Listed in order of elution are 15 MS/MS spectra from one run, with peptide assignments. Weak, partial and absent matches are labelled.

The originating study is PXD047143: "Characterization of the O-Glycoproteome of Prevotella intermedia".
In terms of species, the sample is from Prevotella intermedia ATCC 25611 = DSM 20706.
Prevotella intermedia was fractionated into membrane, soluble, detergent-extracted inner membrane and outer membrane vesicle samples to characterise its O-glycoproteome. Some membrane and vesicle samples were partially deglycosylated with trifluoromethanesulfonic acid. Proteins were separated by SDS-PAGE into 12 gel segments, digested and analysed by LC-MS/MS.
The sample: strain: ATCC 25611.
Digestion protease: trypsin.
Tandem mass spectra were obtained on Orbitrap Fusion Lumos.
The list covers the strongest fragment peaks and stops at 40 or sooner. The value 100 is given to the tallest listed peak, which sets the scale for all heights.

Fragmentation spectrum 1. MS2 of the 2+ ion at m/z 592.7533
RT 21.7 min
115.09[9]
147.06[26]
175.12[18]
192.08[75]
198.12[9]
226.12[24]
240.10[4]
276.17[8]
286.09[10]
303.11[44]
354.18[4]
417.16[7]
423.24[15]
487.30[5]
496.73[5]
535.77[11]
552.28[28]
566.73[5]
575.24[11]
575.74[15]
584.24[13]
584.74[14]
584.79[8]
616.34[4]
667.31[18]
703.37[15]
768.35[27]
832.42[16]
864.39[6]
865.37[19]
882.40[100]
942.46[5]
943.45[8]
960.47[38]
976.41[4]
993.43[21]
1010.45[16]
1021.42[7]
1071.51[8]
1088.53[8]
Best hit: [Carbamyl]-MQNTDEFTR (leaning)
Peak assignments:
115.09[9] "none"
147.06[26] "a1"
175.12[18] "y1"
192.08[75] "none"
198.12[9] "none"
226.12[24] "none"
240.10[4] "none"
276.17[8] "y2"
286.09[10] "b2-NH3"
303.11[44] "b2"
354.18[4] "none"
417.16[7] "b3"
423.24[15] "y3"
487.30[5] "none"
496.73[5] "y8-H2O 2+"
535.77[11] "none"
552.28[28] "y4"
566.73[5] "none"
575.24[11] "none"
575.74[15] "none"
584.24[13] "parent-NH3 2+"
584.74[14] "parent-NH3 2+ 13C"
584.79[8] "none"
616.34[4] "none"
667.31[18] "y5"
703.37[15] "none"
768.35[27] "y6"
832.42[16] "none"
864.39[6] "y7-H2O"
865.37[19] "y7-NH3"
882.40[100] "y7"
942.46[5] "none"
943.45[8] "none"
960.47[38] "none"
976.41[4] "none"
993.43[21] "y8-NH3"
1010.45[16] "y8"
1021.42[7] "none"
1071.51[8] "none"
1088.53[8] "none"

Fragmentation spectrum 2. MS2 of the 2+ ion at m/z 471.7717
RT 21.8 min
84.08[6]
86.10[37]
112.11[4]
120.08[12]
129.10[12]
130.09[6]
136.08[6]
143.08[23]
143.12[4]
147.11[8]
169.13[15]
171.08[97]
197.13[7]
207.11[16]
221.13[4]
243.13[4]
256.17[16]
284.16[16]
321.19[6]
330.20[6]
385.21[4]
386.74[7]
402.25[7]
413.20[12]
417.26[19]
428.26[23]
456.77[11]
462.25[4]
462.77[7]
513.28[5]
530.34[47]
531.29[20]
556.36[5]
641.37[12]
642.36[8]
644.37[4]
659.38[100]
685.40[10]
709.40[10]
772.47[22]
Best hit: [Delta:H(2)C(2)]-SGIEINRK (tentative)
Peak assignments:
84.08[6] "Imm-K-NH3"
86.10[37] "Imm-L/I"
112.11[4] "none"
120.08[12] "none"
129.10[12] "y1-H2O"
130.09[6] "y1-NH3"
136.08[6] "none"
143.08[23] "a2"
143.12[4] "none"
147.11[8] "y1"
169.13[15] "none"
171.08[97] "b2"
197.13[7] "none"
207.11[16] "none"
221.13[4] "none"
243.13[4] "internal-IE"
256.17[16] "a3"
284.16[16] "b3"
321.19[6] "y5-H2O 2+"
330.20[6] "y5 2+"
385.21[4] "a4"
386.74[7] "y6 2+"
402.25[7] "none"
413.20[12] "b4"
417.26[19] "y3"
428.26[23] "none"
456.77[11] "none"
462.25[4] "none"
462.77[7] "parent-H2O 2+"
513.28[5] "internal-EINR"
530.34[47] "y4"
531.29[20] "none"
556.36[5] "none"
641.37[12] "y5-H2O"
642.36[8] "y5-NH3"
644.37[4] "none"
659.38[100] "y5"
685.40[10] "none"
709.40[10] "none"
772.47[22] "y6"

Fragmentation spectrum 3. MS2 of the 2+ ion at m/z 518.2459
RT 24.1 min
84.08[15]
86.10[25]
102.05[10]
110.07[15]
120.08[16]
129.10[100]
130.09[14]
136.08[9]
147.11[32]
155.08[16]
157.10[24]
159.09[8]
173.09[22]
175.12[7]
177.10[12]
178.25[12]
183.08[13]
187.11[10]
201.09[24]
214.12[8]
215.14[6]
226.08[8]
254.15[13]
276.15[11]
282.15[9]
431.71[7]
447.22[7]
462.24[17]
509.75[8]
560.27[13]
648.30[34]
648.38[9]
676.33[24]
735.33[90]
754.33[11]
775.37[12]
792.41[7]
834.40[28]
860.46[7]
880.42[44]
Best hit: EAVSGEWEK with an M+1 precursor (confident)
Peak assignments:
84.08[15] "Imm-K-NH3"
86.10[25] "none"
102.05[10] "a1"
110.07[15] "none"
120.08[16] "none"
129.10[100] "y1-H2O"
130.09[14] "y1-NH3"
136.08[9] "none"
147.11[32] "y1"
155.08[16] "none"
157.10[24] "none"
159.09[8] "Imm-W"
173.09[22] "a2"
175.12[7] "none"
177.10[12] "none"
178.25[12] "none"
183.08[13] "b2-H2O"
187.11[10] "internal-VS"
201.09[24] "b2"
214.12[8] "none"
215.14[6] "none"
226.08[8] "none"
254.15[13] "none"
276.15[11] "y2"
282.15[9] "b3-H2O"
431.71[7] "none"
447.22[7] "none"
462.24[17] "y3"
509.75[8] "none"
560.27[13] "none"
648.30[34] "y5"
648.38[9] "none"
676.33[24] "none"
735.33[90] "y6"
754.33[11] "none"
775.37[12] "none"
792.41[7] "none"
834.40[28] "y7"
860.46[7] "none"
880.42[44] "none"

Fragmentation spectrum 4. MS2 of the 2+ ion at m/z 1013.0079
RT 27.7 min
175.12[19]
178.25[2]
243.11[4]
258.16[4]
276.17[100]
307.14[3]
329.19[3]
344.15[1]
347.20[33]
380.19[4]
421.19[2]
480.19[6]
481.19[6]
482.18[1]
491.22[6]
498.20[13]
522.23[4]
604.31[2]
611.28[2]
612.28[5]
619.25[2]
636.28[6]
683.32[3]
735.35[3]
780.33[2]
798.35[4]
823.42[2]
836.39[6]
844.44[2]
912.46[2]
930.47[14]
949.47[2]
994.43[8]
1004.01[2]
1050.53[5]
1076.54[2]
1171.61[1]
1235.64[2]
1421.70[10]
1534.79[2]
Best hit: FTNQIGEK[Carbamidomethyl]TITVNTNC[Carbamidomethyl]K (leaning)
Peak assignments:
175.12[19] "none"
178.25[2] "none"
243.11[4] "none"
258.16[4] "none"
276.17[100] "none"
307.14[3] "y2"
329.19[3] "none"
344.15[1] "internal-TNQ"
347.20[33] "none"
380.19[4] "none"
421.19[2] "y3"
480.19[6] "none"
481.19[6] "none"
482.18[1] "none"
491.22[6] "b4"
498.20[13] "none"
522.23[4] "y4"
604.31[2] "b5"
611.28[2] "none"
612.28[5] "none"
619.25[2] "y5-NH3"
636.28[6] "y5"
683.32[3] "none"
735.35[3] "y6"
780.33[2] "none"
798.35[4] "none"
823.42[2] "none"
836.39[6] "y7"
844.44[2] "none"
912.46[2] "none"
930.47[14] "y16-H2O 2+"
949.47[2] "y8"
994.43[8] "none"
1004.01[2] "parent-H2O 2+"
1050.53[5] "y9"
1076.54[2] "b9"
1171.61[1] "b10-H2O"
1235.64[2] "y10"
1421.70[10] "y12"
1534.79[2] "y13"

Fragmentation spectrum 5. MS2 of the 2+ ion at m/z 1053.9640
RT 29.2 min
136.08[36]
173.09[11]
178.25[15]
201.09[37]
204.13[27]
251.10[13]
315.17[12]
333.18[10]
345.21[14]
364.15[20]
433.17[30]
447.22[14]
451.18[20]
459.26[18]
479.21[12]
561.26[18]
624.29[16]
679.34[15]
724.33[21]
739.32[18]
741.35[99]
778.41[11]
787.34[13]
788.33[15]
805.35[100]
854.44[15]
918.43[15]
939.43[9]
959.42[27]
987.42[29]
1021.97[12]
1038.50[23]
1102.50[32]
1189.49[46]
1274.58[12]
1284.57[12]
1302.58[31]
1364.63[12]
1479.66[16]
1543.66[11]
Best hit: AEYSIDGGGHW[Oxidation]LPM[Oxidation]NNEGK (leaning); AEYSIDGGGHW[Oxidation]LP[Oxidation]MNNEGK (doubtful)
Positional isomers that this scan does not fully resolve.
Peak assignments, taking the likeliest candidate:
136.08[36] "Imm-Y"
173.09[11] "a2"
178.25[15] "none"
201.09[37] "b2"
204.13[27] "y2"
251.10[13] "internal-YS"
315.17[12] "y3-H2O"
333.18[10] "y3"
345.21[14] "none"
364.15[20] "b3"
433.17[30] "b4-H2O"
447.22[14] "y4"
451.18[20] "b4"
459.26[18] "none"
479.21[12] "internal-YSID"
561.26[18] "y5"
624.29[16] "none"
679.34[15] "none"
724.33[21] "none"
739.32[18] "none"
741.35[99] "y7-CH4SO"
778.41[11] "none"
787.34[13] "y7-H2O"
788.33[15] "y7-NH3"
805.35[100] "y7"
854.44[15] "y8-CH4SO"
918.43[15] "y8"
939.43[9] "none"
959.42[27] "a10"
987.42[29] "b10"
1021.97[12] "parent-CH4SO 2+"
1038.50[23] "none"
1102.50[32] "y9-H2O"
1189.49[46] "b11"
1274.58[12] "a12"
1284.57[12] "b12-H2O"
1302.58[31] "b12"
1364.63[12] "y13-CH4SO"
1479.66[16] "y14-CH4SO"
1543.66[11] "y14"

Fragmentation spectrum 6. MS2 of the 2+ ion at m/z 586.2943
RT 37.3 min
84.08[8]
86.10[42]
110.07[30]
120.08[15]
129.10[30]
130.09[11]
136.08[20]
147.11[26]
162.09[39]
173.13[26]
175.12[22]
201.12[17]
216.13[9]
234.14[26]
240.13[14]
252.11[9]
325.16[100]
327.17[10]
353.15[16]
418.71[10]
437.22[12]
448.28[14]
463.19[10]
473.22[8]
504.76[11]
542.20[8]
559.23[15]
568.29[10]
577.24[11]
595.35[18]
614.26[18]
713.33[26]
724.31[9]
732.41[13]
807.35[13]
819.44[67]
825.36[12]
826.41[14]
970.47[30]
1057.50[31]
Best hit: [Delta:H(2)C(2)]-YYSHFTLSK (tentative)
Peak assignments:
84.08[8] "Imm-K-NH3"
86.10[42] "Imm-L/I"
110.07[30] "Imm-H"
120.08[15] "Imm-F"
129.10[30] "y1-H2O"
130.09[11] "y1-NH3"
136.08[20] "Imm-Y"
147.11[26] "y1"
162.09[39] "a1"
173.13[26] "internal-LS-CO"
175.12[22] "none"
201.12[17] "internal-LS"
216.13[9] "y2-H2O"
234.14[26] "y2"
240.13[14] "none"
252.11[9] "none"
325.16[100] "a2"
327.17[10] "none"
353.15[16] "b2"
418.71[10] "none"
437.22[12] "none"
448.28[14] "y4"
463.19[10] "none"
473.22[8] "internal-SHFT"
504.76[11] "none"
542.20[8] "none"
559.23[15] "b4-H2O"
568.29[10] "none"
577.24[11] "b4"
595.35[18] "y5"
614.26[18] "none"
713.33[26] "none"
724.31[9] "b5"
732.41[13] "y6"
807.35[13] "b6-H2O"
819.44[67] "y7"
825.36[12] "b6"
826.41[14] "none"
970.47[30] "none"
1057.50[31] "none"

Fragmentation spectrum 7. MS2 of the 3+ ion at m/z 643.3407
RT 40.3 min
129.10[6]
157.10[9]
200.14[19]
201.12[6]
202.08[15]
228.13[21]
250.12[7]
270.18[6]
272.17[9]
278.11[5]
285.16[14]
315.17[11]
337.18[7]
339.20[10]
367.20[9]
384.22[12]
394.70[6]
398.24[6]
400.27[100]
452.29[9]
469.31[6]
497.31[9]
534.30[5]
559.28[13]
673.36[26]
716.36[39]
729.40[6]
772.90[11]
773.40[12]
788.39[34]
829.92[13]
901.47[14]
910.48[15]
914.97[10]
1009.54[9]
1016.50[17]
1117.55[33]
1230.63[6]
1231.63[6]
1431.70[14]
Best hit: no confident match

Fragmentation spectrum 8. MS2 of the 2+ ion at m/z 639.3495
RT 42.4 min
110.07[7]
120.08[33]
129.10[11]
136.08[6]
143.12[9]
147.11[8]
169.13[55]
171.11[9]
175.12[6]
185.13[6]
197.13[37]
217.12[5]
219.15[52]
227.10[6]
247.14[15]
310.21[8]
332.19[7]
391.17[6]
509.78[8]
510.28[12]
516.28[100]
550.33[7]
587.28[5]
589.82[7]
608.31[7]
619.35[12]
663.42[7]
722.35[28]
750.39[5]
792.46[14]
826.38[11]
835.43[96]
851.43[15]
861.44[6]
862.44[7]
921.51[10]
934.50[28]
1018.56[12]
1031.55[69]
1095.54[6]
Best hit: VFPVLNM[Dioxidation]LNAK (fairly confident)
Peak assignments:
110.07[7] "none"
120.08[33] "Imm-F"
129.10[11] "y1-H2O"
136.08[6] "none"
143.12[9] "none"
147.11[8] "y1"
169.13[55] "internal-PV-CO"
171.11[9] "none"
175.12[6] "none"
185.13[6] "none"
197.13[37] "internal-PV"
217.12[5] "none"
219.15[52] "a2"
227.10[6] "none"
247.14[15] "b2"
310.21[8] "internal-PVL"
332.19[7] "y3"
391.17[6] "internal-LNM[Dioxidation]"
509.78[8] "none"
510.28[12] "none"
516.28[100] "y9 2+"
550.33[7] "none"
587.28[5] "internal-PVLNM[Dioxidation]"
589.82[7] "y10 2+"
608.31[7] "y5"
619.35[12] "none"
663.42[7] "none"
722.35[28] "y6"
750.39[5] "none"
792.46[14] "none"
826.38[11] "none"
835.43[96] "y7"
851.43[15] "none"
861.44[6] "none"
862.44[7] "none"
921.51[10] "none"
934.50[28] "y8"
1018.56[12] "none"
1031.55[69] "y9"
1095.54[6] "none"

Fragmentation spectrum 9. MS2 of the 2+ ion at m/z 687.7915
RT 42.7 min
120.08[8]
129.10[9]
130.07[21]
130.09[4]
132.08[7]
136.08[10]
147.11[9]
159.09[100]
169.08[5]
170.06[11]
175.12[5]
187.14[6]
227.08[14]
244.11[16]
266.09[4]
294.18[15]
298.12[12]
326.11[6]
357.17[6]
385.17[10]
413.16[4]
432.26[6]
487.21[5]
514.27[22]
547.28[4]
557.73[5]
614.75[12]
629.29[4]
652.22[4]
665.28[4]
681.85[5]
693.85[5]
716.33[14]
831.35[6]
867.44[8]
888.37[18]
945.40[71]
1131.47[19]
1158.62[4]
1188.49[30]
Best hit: WGWGGDSDGYFK (confident)
Peak assignments:
120.08[8] "Imm-F"
129.10[9] "y1-H2O"
130.07[21] "none"
130.09[4] "y1-NH3"
132.08[7] "none"
136.08[10] "Imm-Y"
147.11[9] "y1"
159.09[100] "Imm-W"
169.08[5] "none"
170.06[11] "none"
175.12[5] "none"
187.14[6] "none"
227.08[14] "none"
244.11[16] "b2"
266.09[4] "none"
294.18[15] "y2"
298.12[12] "none"
326.11[6] "none"
357.17[6] "none"
385.17[10] "none"
413.16[4] "none"
432.26[6] "none"
487.21[5] "b4"
514.27[22] "y4"
547.28[4] "none"
557.73[5] "y10-NH3 2+"
614.75[12] "none"
629.29[4] "y5"
652.22[4] "none"
665.28[4] "none"
681.85[5] "none"
693.85[5] "none"
716.33[14] "y6"
831.35[6] "y7"
867.44[8] "none"
888.37[18] "y8"
945.40[71] "y9"
1131.47[19] "y10"
1158.62[4] "none"
1188.49[30] "y11"

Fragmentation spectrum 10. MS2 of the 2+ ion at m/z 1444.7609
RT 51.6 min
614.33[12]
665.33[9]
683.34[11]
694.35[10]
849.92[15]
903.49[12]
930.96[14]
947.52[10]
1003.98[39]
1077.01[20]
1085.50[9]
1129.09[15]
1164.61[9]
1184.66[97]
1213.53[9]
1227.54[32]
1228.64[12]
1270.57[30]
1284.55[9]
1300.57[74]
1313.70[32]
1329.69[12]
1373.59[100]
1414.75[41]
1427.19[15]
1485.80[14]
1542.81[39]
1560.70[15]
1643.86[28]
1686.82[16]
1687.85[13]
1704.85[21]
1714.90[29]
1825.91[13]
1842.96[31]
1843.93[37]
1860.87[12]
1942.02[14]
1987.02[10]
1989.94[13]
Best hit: QITFAAPAFVQATGATEPALSGAVAATAAGK (fairly confident)
Peak assignments:
614.33[12] "b6-H2O"
665.33[9] "none"
683.34[11] "none"
694.35[10] "none"
849.92[15] "none"
903.49[12] "y11"
930.96[14] "none"
947.52[10] "none"
1003.98[39] "none"
1077.01[20] "none"
1085.50[9] "none"
1129.09[15] "y25 2+"
1164.61[9] "y26 2+"
1184.66[97] "y14"
1213.53[9] "none"
1227.54[32] "none"
1228.64[12] "b12-NH3"
1270.57[30] "none"
1284.55[9] "none"
1300.57[74] "none"
1313.70[32] "y15"
1329.69[12] "b13-NH3"
1373.59[100] "none"
1414.75[41] "y16"
1427.19[15] "none"
1485.80[14] "y17"
1542.81[39] "y18"
1560.70[15] "none"
1643.86[28] "y19"
1686.82[16] "none"
1687.85[13] "none"
1704.85[21] "b17"
1714.90[29] "y20"
1825.91[13] "none"
1842.96[31] "y21"
1843.93[37] "none"
1860.87[12] "none"
1942.02[14] "y22"
1987.02[10] "none"
1989.94[13] "none"

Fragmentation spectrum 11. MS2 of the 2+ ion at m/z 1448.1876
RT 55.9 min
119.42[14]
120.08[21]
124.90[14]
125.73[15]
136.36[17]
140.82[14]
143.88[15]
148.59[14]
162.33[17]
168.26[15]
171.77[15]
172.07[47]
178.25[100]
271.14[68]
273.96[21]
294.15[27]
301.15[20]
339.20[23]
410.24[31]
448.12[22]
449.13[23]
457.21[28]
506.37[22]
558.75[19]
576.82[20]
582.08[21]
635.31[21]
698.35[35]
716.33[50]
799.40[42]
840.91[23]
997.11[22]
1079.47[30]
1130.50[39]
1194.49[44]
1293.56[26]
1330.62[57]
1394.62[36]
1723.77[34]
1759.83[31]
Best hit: GNVIADGAVFEVTEVTVDTDFGTTYM[Oxidation]K (fairly confident)
Peak assignments:
119.42[14] "none"
120.08[21] "Imm-F"
124.90[14] "none"
125.73[15] "none"
136.36[17] "none"
140.82[14] "none"
143.88[15] "none"
148.59[14] "none"
162.33[17] "none"
168.26[15] "none"
171.77[15] "none"
172.07[47] "b2"
178.25[100] "none"
271.14[68] "b3"
273.96[21] "none"
294.15[27] "y2"
301.15[20] "none"
339.20[23] "none"
410.24[31] "none"
448.12[22] "none"
449.13[23] "none"
457.21[28] "y3"
506.37[22] "none"
558.75[19] "none"
576.82[20] "none"
582.08[21] "none"
635.31[21] "none"
698.35[35] "b8"
716.33[50] "y6"
799.40[42] "y7-CH4SO"
840.91[23] "none"
997.11[22] "none"
1079.47[30] "y9"
1130.50[39] "y10-CH4SO"
1194.49[44] "y10"
1293.56[26] "y11"
1330.62[57] "y12-CH4SO"
1394.62[36] "y12"
1723.77[34] "y15"
1759.83[31] "none"

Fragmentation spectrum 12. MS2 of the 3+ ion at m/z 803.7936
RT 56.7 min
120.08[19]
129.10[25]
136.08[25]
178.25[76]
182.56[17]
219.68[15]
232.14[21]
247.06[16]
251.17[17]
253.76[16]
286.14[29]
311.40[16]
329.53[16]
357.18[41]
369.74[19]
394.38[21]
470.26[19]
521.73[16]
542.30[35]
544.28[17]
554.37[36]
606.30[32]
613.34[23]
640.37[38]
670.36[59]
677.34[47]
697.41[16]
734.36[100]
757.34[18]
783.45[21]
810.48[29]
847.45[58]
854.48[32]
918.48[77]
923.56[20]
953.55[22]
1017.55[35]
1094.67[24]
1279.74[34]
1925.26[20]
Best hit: ADVAIAKLGAAIGAGLVAIGAGM[Oxidation]GIGR (fairly confident)
Peak assignments:
120.08[19] "none"
129.10[25] "none"
136.08[25] "none"
178.25[76] "none"
182.56[17] "none"
219.68[15] "none"
232.14[21] "y2"
247.06[16] "none"
251.17[17] "none"
253.76[16] "none"
286.14[29] "b3"
311.40[16] "none"
329.53[16] "none"
357.18[41] "b4"
369.74[19] "none"
394.38[21] "none"
470.26[19] "b5"
521.73[16] "none"
542.30[35] "y6-CH4SO"
544.28[17] "none"
554.37[36] "none"
606.30[32] "y6"
613.34[23] "y7-CH4SO"
640.37[38] "b15 2+"
670.36[59] "y8-CH4SO"
677.34[47] "y7"
697.41[16] "none"
734.36[100] "y8"
757.34[18] "none"
783.45[21] "y9-CH4SO"
810.48[29] "none"
847.45[58] "y9"
854.48[32] "y10-CH4SO"
918.48[77] "y10"
923.56[20] "none"
953.55[22] "y11-CH4SO"
1017.55[35] "y11"
1094.67[24] "none"
1279.74[34] "b15"
1925.26[20] "none"

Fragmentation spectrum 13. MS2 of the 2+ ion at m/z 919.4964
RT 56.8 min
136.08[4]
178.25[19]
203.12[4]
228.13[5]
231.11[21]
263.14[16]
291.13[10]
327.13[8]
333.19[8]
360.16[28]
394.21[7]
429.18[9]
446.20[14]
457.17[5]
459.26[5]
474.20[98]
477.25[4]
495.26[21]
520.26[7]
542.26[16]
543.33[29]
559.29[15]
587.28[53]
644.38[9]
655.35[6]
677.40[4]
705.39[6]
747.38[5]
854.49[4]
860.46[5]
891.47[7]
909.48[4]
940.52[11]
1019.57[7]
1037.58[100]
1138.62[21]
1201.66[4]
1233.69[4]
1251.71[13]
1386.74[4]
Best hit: [Delta:H(2)C(2)]-FGENILTPPAQTPLWK (fairly confident)
Peak assignments:
136.08[4] "none"
178.25[19] "none"
203.12[4] "a2"
228.13[5] "internal-NI"
231.11[21] "b2"
263.14[16] "none"
291.13[10] "none"
327.13[8] "none"
333.19[8] "y2"
360.16[28] "b3"
394.21[7] "internal-PPAQ"
429.18[9] "none"
446.20[14] "a4"
457.17[5] "b4-NH3"
459.26[5] "none"
474.20[98] "b4"
477.25[4] "none"
495.26[21] "internal-PPAQT"
520.26[7] "none"
542.26[16] "none"
543.33[29] "y4"
559.29[15] "a5"
587.28[53] "b5"
644.38[9] "y5"
655.35[6] "none"
677.40[4] "none"
705.39[6] "none"
747.38[5] "none"
854.49[4] "none"
860.46[5] "none"
891.47[7] "none"
909.48[4] "none"
940.52[11] "y8"
1019.57[7] "y9-H2O"
1037.58[100] "y9"
1138.62[21] "y10"
1201.66[4] "none"
1233.69[4] "y11-H2O"
1251.71[13] "y11"
1386.74[4] "none"

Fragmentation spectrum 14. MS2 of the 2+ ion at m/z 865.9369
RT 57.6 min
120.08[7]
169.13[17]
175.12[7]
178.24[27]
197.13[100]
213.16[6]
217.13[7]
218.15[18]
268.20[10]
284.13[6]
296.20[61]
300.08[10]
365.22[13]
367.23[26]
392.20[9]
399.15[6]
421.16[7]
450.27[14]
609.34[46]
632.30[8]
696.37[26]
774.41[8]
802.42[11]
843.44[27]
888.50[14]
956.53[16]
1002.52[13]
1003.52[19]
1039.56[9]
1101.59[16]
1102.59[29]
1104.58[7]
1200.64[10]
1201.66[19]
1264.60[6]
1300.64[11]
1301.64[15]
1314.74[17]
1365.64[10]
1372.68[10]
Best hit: [Delta:H(2)C(2)]-LGVATC[Carbamidomethyl]M[Oxidation]IFSPFFAK (fairly confident)
Peak assignments:
120.08[7] "Imm-F"
169.13[17] "a2"
175.12[7] "none"
178.24[27] "none"
197.13[100] "b2"
213.16[6] "none"
217.13[7] "none"
218.15[18] "y2"
268.20[10] "a3"
284.13[6] "none"
296.20[61] "b3"
300.08[10] "none"
365.22[13] "y3"
367.23[26] "b4"
392.20[9] "internal-PFF"
399.15[6] "none"
421.16[7] "internal-C[Carbamidomethyl]M[Oxidation]I"
450.27[14] "b5-H2O"
609.34[46] "y5"
632.30[8] "y10 2+"
696.37[26] "y6"
774.41[8] "none"
802.42[11] "none"
843.44[27] "y7"
888.50[14] "none"
956.53[16] "y8"
1002.52[13] "none"
1003.52[19] "none"
1039.56[9] "y9-CH4SO"
1101.59[16] "none"
1102.59[29] "none"
1104.58[7] "none"
1200.64[10] "none"
1201.66[19] "none"
1264.60[6] "none"
1300.64[11] "y11-CH4SO"
1301.64[15] "y11-CH4SO 13C"
1314.74[17] "none"
1365.64[10] "none"
1372.68[10] "none"

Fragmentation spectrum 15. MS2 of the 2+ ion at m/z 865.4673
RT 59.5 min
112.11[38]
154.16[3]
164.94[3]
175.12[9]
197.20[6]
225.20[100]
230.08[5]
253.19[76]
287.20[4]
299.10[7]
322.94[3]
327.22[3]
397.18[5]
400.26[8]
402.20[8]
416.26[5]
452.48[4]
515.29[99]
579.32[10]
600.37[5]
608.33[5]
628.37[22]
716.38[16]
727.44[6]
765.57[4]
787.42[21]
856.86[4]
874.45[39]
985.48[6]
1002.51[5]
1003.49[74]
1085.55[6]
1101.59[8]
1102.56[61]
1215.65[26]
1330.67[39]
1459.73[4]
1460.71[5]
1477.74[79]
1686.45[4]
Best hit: [Delta:H(2)C(2)]-ILFDLVESAHYQLR (leaning)
Peak assignments:
112.11[38] "a1"
154.16[3] "none"
164.94[3] "none"
175.12[9] "y1"
197.20[6] "none"
225.20[100] "a2"
230.08[5] "none"
253.19[76] "b2"
287.20[4] "none"
299.10[7] "none"
322.94[3] "none"
327.22[3] "none"
397.18[5] "none"
400.26[8] "b3"
402.20[8] "none"
416.26[5] "y3"
452.48[4] "none"
515.29[99] "b4"
579.32[10] "y4"
600.37[5] "a5"
608.33[5] "y10 2+"
628.37[22] "b5"
716.38[16] "y5"
727.44[6] "b6"
765.57[4] "none"
787.42[21] "y6"
856.86[4] "none"
874.45[39] "y7"
985.48[6] "y8-H2O"
1002.51[5] "none"
1003.49[74] "y8"
1085.55[6] "y9-NH3"
1101.59[8] "none"
1102.56[61] "y9"
1215.65[26] "y10"
1330.67[39] "y11"
1459.73[4] "y12-H2O"
1460.71[5] "y12-NH3"
1477.74[79] "y12"
1686.45[4] "none"